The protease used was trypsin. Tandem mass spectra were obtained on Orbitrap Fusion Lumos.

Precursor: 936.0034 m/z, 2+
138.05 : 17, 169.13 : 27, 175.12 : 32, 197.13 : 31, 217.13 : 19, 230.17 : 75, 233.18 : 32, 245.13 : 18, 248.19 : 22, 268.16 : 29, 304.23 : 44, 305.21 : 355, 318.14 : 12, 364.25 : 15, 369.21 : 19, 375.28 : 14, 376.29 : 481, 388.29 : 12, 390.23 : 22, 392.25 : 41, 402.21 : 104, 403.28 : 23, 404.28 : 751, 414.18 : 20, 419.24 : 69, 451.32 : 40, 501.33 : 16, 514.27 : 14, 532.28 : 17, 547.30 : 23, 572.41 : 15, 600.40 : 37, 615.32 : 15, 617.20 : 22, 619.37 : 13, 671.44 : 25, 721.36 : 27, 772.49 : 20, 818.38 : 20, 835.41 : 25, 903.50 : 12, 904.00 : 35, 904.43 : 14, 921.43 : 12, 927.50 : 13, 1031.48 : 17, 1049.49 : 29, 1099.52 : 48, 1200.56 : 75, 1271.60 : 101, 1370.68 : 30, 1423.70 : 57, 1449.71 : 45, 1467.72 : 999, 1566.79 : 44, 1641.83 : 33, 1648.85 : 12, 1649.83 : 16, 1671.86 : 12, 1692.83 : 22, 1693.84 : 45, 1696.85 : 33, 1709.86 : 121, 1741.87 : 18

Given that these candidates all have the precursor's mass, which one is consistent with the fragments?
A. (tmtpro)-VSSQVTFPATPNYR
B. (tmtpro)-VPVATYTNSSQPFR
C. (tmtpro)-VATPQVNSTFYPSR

It is B, (tmtpro)-VPVATYTNSSQPFR. b and y ion matches: 5 for A, 15 for B and 4 for C.

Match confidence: 99%
What each peak is:
1467.72 → y_13
404.28 → b_1
376.29 → a_1
305.21 → whole tag
402.21 → y_3-NH3
1271.60 → y_11
1200.56 → y_10
419.24 → y_3
1099.52 → y_9
1449.71 → y_13-H2O
600.40 → b_3
175.12 → y_1
197.13 → internal PV
1370.68 → y_12
268.16 → internal PVA
169.13 → internal PV-CO
721.36 → y_6
671.44 → b_4
835.41 → y_7
547.30 → y_4
818.38 → y_7-NH3
772.49 → b_5
369.21 → internal PVAT
217.13 → internal PF-CO
245.13 → internal PF
532.28 → internal PVATY
501.33 → b_2
572.41 → a_3
927.50 → parent-NH3^2